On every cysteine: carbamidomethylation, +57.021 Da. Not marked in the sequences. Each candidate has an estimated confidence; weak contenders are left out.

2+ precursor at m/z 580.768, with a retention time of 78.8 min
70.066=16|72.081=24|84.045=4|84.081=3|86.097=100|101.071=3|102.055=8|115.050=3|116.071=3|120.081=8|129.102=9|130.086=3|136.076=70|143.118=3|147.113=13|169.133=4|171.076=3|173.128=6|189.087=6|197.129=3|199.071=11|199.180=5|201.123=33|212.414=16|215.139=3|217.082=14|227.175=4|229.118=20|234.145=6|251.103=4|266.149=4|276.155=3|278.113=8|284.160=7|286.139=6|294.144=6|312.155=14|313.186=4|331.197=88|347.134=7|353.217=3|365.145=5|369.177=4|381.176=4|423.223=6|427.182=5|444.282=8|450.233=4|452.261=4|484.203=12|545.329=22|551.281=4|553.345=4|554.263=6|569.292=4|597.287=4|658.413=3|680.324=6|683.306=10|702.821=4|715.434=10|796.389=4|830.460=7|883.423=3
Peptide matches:
1) GGYSIEMFEK 99%
Mods: none; Theoretical neutral mass: 1159.5220 Da; Backbone bonds with an ion: 8 of 9; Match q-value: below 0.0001; Source protein: L-fuconate dehydratase (CNAG_03599, J9VFH5); Position in protein: 586-595; Observed mass: 1159.521 Da; Residues the ladder does not order: none
Annotation: y1 +K 147.113; y2 +E 276.155; y3 +F 423.223; y4 +M 554.263; y5 +E 683.306; y6 +I 796.389; y7 +S 883.423; b2 +GG 115.050; b3 +Y 278.113; b4 +S 365.145; y1-H2O 129.102; y1-NH3 130.086; b4-H2O 347.134; immonium E-H2O 84.045; immonium K-NH3 84.081; immonium L/I 86.097; immonium E 102.055; immonium F 120.081; immonium Y 136.076
Another precursor seems to contribute: ESIDGITIPSK (2+, m/z 580.31): b2 217.082; y2 234.145; y3 331.197; y4 444.282; y5 545.329; y6 658.413; y7 715.434; y8 830.460

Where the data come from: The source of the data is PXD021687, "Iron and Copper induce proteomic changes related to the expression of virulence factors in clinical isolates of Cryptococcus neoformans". Species of origin: Cryptococcus neoformans VNI. Conditions of this sample: strain: clinical isolate 2807 (VNI); material: cytoplasmic protein extract of yeast cells; medium: minimal medium. Digestion was done with trypsin. Instrument for these spectra: Q Exactive HF.